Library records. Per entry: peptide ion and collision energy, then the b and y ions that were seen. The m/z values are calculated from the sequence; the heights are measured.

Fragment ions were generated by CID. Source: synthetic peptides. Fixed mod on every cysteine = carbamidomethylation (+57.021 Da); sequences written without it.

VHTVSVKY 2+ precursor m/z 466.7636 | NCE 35
833.452 / 10 y7
751.446 / 210 b7
696.393 / 999 y6
623.351 / 380 b6
595.345 / 210 y5
524.283 / 50 b5
496.277 / 90 y4
437.251 / 50 b4
417.229 / 490 y7^2+
409.245 / 70 y3
376.227 / 260 b7^2+
348.700 / 20 y6^2+
338.182 / 170 b3
310.176 / 180 y2
298.176 / 10 y5^2+
237.135 / 809 b2
182.081 / 270 y1

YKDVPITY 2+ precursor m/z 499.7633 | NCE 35
835.456 / 10 y7
817.445 / 879 b7
716.398 / 739 b6
707.361 / 50 y6
603.314 / 40 b5
506.261 / 989 b4
493.266 / 619 y4
409.226 / 250 b7^2+
407.193 / 20 b3
396.213 / 40 y3
292.166 / 80 b2
283.129 / 999 y2
182.081 / 440 y1

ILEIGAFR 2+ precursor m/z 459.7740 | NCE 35
805.457 / 60 y7
692.373 / 999 y6
597.361 / 20 b6
563.330 / 310 y5
526.324 / 30 b5
469.302 / 80 b4
450.246 / 450 y4
403.232 / 20 y7^2+
393.224 / 60 y3
356.218 / 270 b3
346.690 / 20 y6^2+
322.187 / 50 y2
227.175 / 350 b2

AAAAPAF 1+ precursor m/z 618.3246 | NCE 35
476.250 / 30 y5
453.246 / 170 b6
405.213 / 80 y4
382.208 / 40 b5
334.176 / 999 y3
285.156 / 20 b4
237.123 / 30 y2
214.119 / 10 b3

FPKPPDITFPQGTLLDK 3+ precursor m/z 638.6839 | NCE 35
1119.604 / 20 y10
1043.556 / 310 b9
1018.557 / 80 y9
896.488 / 210 b8
884.469 / 30 b16^2+
871.488 / 999 y8
835.462 / 20 y15^2+
826.956 / 60 b15^2+
795.440 / 80 b7
774.436 / 50 y7
771.414 / 30 y14^2+
770.414 / 20 b14^2+
682.356 / 30 b6
646.377 / 70 y6
616.848 / 20 y11^2+
589.356 / 30 y5
570.808 / 30 b10^2+
560.306 / 20 y10^2+
522.282 / 509 b9^2+
509.782 / 230 y9^2+
488.308 / 20 y4
448.747 / 130 b8^2+
436.248 / 829 y8^2+
398.224 / 20 b7^2+
375.224 / 20 y3
373.223 / 30 b3
262.140 / 20 y2